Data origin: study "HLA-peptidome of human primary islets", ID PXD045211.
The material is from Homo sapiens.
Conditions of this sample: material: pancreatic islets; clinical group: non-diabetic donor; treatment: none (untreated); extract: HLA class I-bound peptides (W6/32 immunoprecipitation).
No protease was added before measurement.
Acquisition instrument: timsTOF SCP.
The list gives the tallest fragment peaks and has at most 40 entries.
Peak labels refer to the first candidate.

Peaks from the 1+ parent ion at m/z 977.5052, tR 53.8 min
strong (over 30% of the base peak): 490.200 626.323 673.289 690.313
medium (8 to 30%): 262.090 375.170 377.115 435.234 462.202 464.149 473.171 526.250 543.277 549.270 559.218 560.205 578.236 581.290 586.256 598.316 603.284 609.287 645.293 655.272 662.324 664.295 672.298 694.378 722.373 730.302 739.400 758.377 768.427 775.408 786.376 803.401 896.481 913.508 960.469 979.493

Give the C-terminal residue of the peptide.
V (valine).

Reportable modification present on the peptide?
Yes, list oxidation on M6.

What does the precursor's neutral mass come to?
By the relation M = (m/z − 1.00728) × 1, M is 976.498 Da.

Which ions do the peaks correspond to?
262.090 is internal NM[Oxidation], 375.170 is internal NM[Oxidation]I, 377.115 is internal DNM[Oxidation], 490.200 is internal LDNM[Oxidation], 526.250 is b5-NH3, 543.277 is b5, 549.270 is y5, 626.323 is b6-CH4SO, 662.324 is a6, 664.295 is y6, 672.298 is b6-H2O, 673.289 is b6-NH3, 690.313 is b6, 739.400 is b7-CH4SO, 775.408 is a7, 786.376 is b7-NH3, 803.401 is b7, 913.508 is prec-CH4SO, 960.469 is prec-NH3

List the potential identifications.
SLLDNM[Oxidation]IGV
Confidence in the match: near certain, 99%

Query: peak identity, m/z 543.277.
The ion b5 gives the peak at m/z 543.277; it corresponds to the first 5 residues (SLLDN), charge 1+.

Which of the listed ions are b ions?
b5, b6 and b7.